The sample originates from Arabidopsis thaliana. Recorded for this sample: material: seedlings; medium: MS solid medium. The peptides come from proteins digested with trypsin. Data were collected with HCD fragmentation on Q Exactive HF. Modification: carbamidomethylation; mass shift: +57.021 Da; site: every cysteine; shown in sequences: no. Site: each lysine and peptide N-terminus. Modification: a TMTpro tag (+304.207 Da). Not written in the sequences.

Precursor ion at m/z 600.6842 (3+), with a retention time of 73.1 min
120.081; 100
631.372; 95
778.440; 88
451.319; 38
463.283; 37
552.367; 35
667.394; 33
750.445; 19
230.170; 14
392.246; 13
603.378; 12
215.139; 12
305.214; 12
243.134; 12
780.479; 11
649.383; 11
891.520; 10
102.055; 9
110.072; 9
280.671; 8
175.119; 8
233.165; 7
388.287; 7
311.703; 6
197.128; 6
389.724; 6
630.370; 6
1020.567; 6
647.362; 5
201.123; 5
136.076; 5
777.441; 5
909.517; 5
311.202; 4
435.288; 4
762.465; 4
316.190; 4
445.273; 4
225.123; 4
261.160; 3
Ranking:
#1 SAPAFIELDTK (prob. 0.99)
Elemental formula: C70[13C]14H136N14[15N]4O24 | Error: -1.0 ppm | Explained intensity: 86% | Protein: ATP synthase subunit beta, chloroplastic (atpB, P19366) | Protein's organism: Arabidopsis thaliana
Matched peaks: y_1 451.319, y_2 552.367, y_3 667.394, y_4 780.479, y_5 909.517, b_1 392.246, b_2 463.283, b_4 631.372, b_5 778.440, b_6 891.520, b_7 1020.567, y_3-H2O 649.383, y_4-H2O 762.465, b_2-H2O 445.273, a_2 435.288, a_4 603.378, a_5 750.445, internal IE-CO 215.139, internal IE-H2O 225.123, internal FI-CO 233.165, internal IE 243.134, internal FI 261.160, immonium E 102.055, immonium F 120.081, whole tag 305.214